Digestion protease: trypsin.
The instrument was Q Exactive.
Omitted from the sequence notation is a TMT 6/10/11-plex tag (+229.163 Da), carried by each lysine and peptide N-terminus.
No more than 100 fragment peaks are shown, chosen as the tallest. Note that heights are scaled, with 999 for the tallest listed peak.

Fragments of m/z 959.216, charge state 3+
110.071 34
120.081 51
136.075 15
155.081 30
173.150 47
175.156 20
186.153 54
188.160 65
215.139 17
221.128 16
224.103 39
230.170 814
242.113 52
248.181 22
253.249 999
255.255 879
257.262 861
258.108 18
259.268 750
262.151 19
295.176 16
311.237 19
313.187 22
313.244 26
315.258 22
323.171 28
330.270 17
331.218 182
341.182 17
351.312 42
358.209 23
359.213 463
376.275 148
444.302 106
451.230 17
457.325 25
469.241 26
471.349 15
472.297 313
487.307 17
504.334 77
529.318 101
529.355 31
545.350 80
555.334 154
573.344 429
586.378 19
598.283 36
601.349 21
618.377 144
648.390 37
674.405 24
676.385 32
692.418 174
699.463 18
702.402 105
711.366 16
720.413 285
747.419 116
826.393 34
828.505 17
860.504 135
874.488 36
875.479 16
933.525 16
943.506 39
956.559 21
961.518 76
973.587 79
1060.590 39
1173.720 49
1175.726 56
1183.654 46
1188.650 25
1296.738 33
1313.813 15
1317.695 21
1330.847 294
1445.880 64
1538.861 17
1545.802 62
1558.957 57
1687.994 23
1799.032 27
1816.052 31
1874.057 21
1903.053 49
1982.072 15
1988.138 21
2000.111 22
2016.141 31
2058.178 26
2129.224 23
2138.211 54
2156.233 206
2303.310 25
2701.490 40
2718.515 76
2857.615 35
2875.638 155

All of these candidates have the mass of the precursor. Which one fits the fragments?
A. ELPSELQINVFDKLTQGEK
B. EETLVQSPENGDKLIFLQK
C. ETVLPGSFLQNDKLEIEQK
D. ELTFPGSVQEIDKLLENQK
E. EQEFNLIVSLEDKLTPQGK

Candidate D: ELTFPGSVQEIDKLLENQK. Totals of matched b and y ions: 3 for A, 4 for B, 5 for C, 26 for D and 2 for E.

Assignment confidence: 99%
Peak annotations:
376.28,y1
504.33,y2
618.38,y3
747.42,y4
860.50,y5
973.59,y6
1330.85,y7
1445.88,y8
1558.96,y9
1687.99,y10
1816.05,y11
2156.23,y15
2303.31,y16
359.21,b1
472.30,b2
573.34,b3
720.41,b4
874.49,b6
961.52,b7
1060.59,b8
1188.65,b9
1317.70,b10
1545.80,b12
1903.05,b13
2016.14,b14
2129.22,b15
601.35,y3-NH3
956.56,y6-NH3
1313.81,y7-NH3
1799.03,y11-NH3
2138.21,y15-H2O
555.33,b3-H2O
702.40,b4-H2O
943.51,b7-H2O
331.22,a1
444.30,a2
545.35,a3
692.42,a4
933.53,a7
1988.14,a14
2875.64,prec
224.10,PGS-H2O internal
242.11,PGS internal
341.18,PGSV internal
469.24,PGSVQ internal
586.38,IDK internal
598.28,PGSVQE internal
699.46,IDKL internal
120.08,immonium F
230.17,cleaved tag